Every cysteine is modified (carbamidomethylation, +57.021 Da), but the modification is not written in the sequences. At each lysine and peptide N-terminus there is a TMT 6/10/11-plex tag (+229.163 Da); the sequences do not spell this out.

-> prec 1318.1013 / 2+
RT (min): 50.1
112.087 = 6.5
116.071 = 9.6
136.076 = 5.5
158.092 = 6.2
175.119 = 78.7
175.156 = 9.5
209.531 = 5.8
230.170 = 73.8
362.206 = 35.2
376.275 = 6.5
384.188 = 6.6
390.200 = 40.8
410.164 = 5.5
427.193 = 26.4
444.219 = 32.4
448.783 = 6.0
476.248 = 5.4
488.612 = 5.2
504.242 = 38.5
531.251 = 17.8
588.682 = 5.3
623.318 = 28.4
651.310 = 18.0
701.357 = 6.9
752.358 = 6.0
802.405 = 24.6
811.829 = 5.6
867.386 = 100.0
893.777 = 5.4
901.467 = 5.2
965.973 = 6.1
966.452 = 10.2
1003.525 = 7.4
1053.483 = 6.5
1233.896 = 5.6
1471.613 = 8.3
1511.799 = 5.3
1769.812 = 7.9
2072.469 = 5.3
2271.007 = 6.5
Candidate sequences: {"CNFTDVSECQYTVTGLSPGDR": "99%"}
PTMs: only the fixed ones
Explained intensity: 83%
Bond coverage: 13 of 20
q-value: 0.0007
Protein's organism: Mus musculus
Precursor neutral mass: 2634.188 Da
Assignments:
b5	867.386
y1	175.119
cleaved tag	230.170
b1	390.200
b2	504.242
a1	362.206
y4	444.219
a3	623.318
y4-NH3	427.193
y8	802.405
b3	651.310
y5	531.251
b6	966.452
y7	701.357
b18-H2O	2271.007
b7	1053.483
imm. R-NH3	112.087
y1-NH3	158.092
b4	752.358
imm. Y	136.076
a2	476.248
y9	901.467

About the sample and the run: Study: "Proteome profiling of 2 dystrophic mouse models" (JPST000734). This one is from Mus musculus. The sample: strain: C57BL/6 background; material: tibialis anterior muscle; health: mixed: healthy and Duchenne muscular dystrophy models; time: 16 weeks of age; multiplexed genotypes: wild type, mdx, mdx52 (3 mice each); fraction: IEF fraction 16. Proteins were proteolysed with trypsin. How were the spectra acquired? On Q Exactive, using HCD.